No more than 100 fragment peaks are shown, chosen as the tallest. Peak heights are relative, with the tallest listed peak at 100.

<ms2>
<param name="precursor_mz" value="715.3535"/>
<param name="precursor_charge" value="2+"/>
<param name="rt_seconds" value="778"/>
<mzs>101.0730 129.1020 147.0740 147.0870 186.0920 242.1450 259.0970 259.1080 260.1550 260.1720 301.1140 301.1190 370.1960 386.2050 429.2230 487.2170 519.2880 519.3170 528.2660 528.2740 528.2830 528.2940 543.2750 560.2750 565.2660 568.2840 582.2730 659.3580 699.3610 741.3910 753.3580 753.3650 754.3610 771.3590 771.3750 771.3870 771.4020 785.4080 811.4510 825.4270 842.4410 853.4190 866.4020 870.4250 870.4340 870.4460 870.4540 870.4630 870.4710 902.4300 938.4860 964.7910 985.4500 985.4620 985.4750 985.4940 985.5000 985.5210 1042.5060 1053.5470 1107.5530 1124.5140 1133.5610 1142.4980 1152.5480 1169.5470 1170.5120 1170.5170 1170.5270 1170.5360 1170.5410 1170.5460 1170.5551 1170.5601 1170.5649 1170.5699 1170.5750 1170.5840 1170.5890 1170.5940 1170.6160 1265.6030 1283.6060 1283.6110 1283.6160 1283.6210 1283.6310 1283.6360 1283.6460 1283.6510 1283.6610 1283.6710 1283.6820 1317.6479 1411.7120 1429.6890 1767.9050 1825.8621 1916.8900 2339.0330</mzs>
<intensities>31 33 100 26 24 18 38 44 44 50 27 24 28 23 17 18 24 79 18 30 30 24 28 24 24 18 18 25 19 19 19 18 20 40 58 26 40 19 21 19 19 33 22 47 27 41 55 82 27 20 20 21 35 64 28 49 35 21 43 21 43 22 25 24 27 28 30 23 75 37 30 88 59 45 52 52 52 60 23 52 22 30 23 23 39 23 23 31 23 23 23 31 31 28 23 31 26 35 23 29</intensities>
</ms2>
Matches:
1) KAAEQGWVDGQLQ | 99%
Explained intensity: 18%
Backbone bonds with an ion: 7 of 12
Residues the ladder does not order: K1-Q5, G6-W7
Ion assignments: 147.0740 y1, 1170.5551 b11, 771.3750 b7, 1042.5060 b10, 870.4460 b8, 853.4190 b8-NH3, 1283.6360 b12, 528.2740 b5, 1265.6030 b12-H2O, 985.4750 b9, 1152.5480 b11-H2O, 560.2750 y5, 1142.4980 y10-NH3, 1283.6060 y12-H2O, 902.4300 y8, 754.3610 b7-NH3, 753.3650 b7-H2O

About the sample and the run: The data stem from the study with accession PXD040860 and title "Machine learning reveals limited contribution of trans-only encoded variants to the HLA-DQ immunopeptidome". The sample under study is from Homo sapiens. Protease digestion: not performed. Acquisition instrument: TripleTOF 5600.